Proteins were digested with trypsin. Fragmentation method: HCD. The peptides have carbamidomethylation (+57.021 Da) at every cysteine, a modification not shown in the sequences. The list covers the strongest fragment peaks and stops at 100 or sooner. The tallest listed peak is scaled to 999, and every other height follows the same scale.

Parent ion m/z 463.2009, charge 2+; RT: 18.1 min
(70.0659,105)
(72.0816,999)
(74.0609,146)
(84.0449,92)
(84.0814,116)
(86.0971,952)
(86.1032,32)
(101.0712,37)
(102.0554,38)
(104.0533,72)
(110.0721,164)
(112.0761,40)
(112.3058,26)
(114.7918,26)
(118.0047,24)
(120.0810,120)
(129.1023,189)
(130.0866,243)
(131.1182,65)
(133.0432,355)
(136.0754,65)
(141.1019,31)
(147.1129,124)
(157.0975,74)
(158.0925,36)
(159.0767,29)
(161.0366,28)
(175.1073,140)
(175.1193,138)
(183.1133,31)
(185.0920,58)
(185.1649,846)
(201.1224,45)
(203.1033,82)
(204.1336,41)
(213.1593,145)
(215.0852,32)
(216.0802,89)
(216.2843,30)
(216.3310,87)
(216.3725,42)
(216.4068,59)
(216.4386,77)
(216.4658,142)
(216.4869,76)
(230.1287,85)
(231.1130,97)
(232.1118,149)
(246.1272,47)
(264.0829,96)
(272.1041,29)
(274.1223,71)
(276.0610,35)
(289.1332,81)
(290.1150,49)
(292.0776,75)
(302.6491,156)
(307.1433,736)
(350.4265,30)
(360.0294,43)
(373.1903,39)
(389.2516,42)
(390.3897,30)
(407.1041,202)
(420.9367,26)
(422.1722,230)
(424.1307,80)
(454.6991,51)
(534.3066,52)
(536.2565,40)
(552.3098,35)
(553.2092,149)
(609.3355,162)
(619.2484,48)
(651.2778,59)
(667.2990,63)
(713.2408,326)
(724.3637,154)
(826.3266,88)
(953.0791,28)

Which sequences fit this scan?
{"VLCMDCK": 0.99}

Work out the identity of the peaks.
[(147.1129, "y1"), (307.1433, "y2"), (422.1722, "y3"), (553.2092, "y4"), (713.2408, "y5"), (826.3266, "y6"), (213.1593, "b2"), (373.1903, "b3"), (129.1023, "y1-18"), (130.0866, "y1-17"), (289.1332, "y2-18"), (290.1150, "y2-17"), (185.1649, "a2"), (246.1272, "int(LC-28)"), (264.0829, "int(CM-28)"), (274.1223, "int(LC)"), (292.0776, "int(CM)"), (407.1041, "int(CMD)"), (72.0816, "imm. V"), (84.0814, "imm. K-17"), (86.0971, "imm. L/I"), (104.0533, "imm. M"), (133.0432, "imm. C(cam)")]
Probably co-isolated: TTDGYTLR, charge 2, m/z 463.73; its peaks: y1 175.1193, b2 203.1033, y3 389.2516, y4 552.3098, y5 609.3355, y6 724.3637